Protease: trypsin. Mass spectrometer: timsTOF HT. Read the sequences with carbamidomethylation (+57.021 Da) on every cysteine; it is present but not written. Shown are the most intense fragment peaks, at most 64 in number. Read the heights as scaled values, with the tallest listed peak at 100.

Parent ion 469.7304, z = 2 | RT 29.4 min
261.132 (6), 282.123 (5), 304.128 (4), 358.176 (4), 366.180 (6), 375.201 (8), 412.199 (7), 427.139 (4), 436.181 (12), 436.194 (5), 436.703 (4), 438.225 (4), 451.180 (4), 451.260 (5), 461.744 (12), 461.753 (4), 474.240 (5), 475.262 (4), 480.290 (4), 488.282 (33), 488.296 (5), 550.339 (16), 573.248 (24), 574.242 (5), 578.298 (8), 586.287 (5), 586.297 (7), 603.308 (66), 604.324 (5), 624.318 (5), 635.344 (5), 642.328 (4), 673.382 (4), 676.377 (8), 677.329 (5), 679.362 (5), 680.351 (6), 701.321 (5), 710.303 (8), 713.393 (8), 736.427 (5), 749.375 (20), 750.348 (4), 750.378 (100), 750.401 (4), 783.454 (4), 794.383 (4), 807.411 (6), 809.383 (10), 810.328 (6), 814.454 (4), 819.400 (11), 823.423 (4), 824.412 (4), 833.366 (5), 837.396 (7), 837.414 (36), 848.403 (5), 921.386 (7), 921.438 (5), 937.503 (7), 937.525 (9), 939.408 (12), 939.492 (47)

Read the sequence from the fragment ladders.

The uncharged mass of the precursor at m/z 469.7304 (2+) is 937.446 Da.

y-ion series, C-terminus onward, starting at 19.018 (water plus a proton):
y? 375.201: +356.183 = unidentified residues
y? 488.282: +113.081 = L/I
y? 603.308: +115.026 = D
y? 750.378: +147.070 = F
y? 837.414: +87.036 = S
Delta (MH+ - last y): 101.04 = T

What the steps support is TSFDL(356.183 Da); they leave the rest open. I and L are not distinguished.

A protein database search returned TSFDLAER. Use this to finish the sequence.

AER accounts for the 356.183 gap (calc. 356.181).
The peptide's calculated mass is 937.451 Da.

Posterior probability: 98%
Assignments:
  358.18 y3-NH3
  375.20 y3
  451.18 b4
  488.28 y4
  586.29 y5-NH3
  603.31 y5
  750.38 y6
  819.40 y7-H2O
  837.41 y7